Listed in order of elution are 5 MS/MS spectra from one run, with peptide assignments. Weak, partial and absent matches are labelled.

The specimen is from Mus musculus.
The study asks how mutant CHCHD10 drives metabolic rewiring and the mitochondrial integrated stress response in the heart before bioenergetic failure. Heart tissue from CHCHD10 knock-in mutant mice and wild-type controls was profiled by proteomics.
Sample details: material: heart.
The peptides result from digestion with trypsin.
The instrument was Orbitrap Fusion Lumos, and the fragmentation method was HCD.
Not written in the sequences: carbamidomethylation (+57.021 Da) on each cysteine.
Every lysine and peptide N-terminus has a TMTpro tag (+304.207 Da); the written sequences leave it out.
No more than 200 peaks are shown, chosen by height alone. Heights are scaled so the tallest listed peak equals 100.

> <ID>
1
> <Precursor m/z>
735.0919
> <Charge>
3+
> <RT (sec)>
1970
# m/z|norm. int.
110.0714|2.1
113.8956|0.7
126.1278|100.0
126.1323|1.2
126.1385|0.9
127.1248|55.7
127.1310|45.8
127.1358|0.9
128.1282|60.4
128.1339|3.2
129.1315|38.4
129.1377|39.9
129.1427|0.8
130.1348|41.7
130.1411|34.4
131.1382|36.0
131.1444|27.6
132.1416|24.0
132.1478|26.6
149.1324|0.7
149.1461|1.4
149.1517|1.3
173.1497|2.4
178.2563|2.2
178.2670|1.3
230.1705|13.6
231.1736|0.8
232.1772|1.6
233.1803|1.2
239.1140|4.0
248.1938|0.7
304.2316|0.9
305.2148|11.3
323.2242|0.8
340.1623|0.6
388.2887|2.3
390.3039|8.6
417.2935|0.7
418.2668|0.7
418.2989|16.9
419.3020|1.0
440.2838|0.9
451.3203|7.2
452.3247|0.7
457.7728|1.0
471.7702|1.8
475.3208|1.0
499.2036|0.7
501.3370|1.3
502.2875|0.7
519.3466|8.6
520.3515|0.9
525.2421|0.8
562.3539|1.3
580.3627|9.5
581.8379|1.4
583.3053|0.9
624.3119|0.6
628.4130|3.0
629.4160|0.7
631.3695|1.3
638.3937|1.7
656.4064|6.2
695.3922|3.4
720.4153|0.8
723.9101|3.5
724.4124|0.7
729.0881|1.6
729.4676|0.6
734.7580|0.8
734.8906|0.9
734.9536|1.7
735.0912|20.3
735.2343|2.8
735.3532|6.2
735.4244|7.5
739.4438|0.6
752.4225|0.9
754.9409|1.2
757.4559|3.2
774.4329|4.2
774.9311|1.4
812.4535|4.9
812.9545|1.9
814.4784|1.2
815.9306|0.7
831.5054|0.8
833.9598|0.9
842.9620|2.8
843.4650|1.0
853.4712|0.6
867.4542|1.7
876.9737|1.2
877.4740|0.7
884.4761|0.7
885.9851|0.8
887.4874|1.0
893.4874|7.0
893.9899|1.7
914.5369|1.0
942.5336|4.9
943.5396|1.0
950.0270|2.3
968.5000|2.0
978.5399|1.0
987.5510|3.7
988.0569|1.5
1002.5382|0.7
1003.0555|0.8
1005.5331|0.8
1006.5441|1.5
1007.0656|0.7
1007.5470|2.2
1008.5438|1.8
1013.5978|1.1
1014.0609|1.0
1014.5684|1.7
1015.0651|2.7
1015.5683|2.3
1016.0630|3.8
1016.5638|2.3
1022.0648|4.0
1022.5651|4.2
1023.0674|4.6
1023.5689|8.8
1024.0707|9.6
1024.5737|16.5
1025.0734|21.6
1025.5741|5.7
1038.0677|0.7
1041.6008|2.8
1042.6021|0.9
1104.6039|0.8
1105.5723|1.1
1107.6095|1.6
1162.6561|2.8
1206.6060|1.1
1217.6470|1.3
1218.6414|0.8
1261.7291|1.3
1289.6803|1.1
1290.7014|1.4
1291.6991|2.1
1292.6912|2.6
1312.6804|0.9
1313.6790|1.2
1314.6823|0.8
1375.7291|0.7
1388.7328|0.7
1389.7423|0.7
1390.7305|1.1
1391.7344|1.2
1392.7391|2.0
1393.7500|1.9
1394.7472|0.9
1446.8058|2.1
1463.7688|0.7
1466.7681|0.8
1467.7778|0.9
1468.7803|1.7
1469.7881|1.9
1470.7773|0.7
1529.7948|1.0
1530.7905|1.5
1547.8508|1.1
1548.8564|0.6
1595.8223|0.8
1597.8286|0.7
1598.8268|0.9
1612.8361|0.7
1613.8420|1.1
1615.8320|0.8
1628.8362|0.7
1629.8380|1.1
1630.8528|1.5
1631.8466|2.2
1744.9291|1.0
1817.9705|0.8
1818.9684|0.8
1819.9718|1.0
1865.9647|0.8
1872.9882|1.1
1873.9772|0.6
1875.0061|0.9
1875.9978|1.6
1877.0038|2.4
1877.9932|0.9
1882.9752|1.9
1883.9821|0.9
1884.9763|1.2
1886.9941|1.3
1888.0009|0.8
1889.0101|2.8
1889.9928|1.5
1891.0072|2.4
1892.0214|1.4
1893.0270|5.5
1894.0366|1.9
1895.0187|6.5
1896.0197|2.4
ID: unidentified

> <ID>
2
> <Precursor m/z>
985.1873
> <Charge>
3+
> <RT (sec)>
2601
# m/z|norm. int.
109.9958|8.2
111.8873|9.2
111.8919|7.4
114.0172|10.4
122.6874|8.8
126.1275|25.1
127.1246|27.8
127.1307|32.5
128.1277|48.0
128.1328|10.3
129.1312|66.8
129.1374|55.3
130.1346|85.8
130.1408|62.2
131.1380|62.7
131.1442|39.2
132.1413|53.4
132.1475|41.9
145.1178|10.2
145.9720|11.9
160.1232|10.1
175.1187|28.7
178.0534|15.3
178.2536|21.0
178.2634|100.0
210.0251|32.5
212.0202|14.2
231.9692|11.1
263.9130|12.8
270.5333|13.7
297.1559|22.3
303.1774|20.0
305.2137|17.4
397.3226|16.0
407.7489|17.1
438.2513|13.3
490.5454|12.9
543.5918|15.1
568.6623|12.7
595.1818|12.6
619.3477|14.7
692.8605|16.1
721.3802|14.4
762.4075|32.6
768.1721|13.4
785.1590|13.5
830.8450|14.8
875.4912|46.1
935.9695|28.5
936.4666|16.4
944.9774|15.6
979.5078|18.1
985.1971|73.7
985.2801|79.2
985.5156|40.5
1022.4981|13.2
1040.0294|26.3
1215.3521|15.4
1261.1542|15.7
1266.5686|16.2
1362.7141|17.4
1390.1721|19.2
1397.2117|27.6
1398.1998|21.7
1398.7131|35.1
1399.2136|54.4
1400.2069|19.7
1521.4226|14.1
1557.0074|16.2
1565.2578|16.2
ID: QNSQLPAQVQNGPSQEELEIQRR [90%]
Molecular formula: C117[13C]7H206N38[15N]2O43 | Explained intensity: 47% | Cleavages seen: 7 of 22
What each peak is: reporter (126.13), reporter (127.12), reporter (127.13), reporter (128.13), reporter (128.13), reporter (129.13), reporter (129.14), reporter (130.13), reporter (130.14), reporter (131.14), reporter (131.14), reporter (132.14), reporter (132.15), y1 (175.12), int. PAQ (297.16), cleaved tag (305.21), y6^2 (407.75), y11^2 (692.86), y12^2 (721.38), b4 (762.41), b5 (875.49), precursor-NH3^3 (979.51), y18^2 (1040.03), y22^2 (1261.15)

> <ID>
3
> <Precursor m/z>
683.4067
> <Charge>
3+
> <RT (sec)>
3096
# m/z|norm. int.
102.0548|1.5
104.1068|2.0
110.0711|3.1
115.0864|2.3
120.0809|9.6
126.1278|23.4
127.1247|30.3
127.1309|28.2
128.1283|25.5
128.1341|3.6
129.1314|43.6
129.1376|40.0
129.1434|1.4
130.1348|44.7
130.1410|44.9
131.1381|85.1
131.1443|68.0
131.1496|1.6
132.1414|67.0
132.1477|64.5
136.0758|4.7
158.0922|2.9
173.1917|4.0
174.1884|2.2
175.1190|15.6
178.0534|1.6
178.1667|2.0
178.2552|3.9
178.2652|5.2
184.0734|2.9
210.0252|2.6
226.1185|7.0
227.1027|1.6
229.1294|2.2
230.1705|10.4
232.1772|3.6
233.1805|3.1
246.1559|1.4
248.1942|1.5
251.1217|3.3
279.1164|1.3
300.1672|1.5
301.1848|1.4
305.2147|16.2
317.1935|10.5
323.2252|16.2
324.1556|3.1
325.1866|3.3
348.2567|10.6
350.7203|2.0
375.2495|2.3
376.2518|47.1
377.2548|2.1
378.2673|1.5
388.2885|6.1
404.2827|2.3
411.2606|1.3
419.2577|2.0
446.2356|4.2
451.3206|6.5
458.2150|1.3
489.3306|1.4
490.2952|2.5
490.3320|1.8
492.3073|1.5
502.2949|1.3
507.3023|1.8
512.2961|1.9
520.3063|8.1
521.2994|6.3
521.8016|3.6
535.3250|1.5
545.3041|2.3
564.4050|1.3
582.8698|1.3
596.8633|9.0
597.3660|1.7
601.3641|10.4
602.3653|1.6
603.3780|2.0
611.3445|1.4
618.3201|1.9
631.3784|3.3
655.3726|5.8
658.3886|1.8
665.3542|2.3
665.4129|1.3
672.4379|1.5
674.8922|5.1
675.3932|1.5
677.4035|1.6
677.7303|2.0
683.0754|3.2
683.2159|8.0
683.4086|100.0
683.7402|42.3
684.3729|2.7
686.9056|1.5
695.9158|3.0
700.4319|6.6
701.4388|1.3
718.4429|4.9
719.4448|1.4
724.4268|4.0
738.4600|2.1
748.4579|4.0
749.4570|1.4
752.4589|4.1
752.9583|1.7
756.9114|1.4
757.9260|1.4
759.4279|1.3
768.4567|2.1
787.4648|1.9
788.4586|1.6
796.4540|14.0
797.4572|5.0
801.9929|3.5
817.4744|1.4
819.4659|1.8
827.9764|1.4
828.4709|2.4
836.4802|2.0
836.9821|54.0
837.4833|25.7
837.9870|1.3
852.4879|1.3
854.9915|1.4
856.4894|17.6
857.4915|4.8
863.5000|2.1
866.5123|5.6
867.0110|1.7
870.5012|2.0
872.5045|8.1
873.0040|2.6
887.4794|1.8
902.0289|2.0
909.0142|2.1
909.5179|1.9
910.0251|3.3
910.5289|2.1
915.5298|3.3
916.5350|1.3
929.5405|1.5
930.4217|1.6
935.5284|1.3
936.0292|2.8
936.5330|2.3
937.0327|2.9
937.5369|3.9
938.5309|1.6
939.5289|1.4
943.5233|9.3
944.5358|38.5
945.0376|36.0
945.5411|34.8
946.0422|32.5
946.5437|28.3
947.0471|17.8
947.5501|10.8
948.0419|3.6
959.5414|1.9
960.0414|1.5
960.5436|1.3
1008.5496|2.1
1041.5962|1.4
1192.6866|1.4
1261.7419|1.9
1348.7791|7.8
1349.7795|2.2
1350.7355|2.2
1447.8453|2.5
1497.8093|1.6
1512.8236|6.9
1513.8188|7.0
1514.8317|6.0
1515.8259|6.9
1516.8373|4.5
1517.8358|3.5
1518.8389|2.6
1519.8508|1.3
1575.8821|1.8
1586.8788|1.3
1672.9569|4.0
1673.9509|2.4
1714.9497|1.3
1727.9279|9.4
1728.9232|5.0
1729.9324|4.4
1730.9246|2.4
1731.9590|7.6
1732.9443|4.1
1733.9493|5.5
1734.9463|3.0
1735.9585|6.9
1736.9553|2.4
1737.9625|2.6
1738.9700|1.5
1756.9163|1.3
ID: no confident match

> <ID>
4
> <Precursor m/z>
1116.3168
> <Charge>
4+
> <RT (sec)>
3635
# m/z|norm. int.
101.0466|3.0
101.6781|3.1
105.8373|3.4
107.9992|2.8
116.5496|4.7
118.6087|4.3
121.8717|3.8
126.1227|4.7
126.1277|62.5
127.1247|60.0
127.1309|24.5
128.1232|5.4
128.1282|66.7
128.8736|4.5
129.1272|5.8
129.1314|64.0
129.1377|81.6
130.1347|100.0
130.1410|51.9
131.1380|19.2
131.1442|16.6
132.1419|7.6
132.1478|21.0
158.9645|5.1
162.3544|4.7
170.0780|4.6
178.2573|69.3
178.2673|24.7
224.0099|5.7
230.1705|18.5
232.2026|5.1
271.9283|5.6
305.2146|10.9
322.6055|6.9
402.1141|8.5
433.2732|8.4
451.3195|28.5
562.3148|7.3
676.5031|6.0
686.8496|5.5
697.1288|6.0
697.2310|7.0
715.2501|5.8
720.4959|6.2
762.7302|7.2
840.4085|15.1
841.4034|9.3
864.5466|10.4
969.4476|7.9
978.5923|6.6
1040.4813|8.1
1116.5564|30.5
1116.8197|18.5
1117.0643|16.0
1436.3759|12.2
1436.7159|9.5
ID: unassigned

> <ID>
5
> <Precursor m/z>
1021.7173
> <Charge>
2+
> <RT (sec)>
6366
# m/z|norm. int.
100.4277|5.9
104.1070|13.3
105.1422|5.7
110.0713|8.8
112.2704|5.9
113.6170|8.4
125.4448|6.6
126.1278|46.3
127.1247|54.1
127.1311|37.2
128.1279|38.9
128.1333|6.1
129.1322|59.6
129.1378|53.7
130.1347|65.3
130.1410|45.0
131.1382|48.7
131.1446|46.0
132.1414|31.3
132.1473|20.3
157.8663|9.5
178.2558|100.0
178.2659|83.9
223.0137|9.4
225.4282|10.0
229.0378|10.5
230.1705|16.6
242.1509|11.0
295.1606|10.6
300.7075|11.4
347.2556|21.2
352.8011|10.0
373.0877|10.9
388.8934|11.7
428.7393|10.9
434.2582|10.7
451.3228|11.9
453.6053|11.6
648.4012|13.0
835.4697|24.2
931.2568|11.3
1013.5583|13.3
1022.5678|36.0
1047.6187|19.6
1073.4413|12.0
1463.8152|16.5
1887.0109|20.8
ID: not identified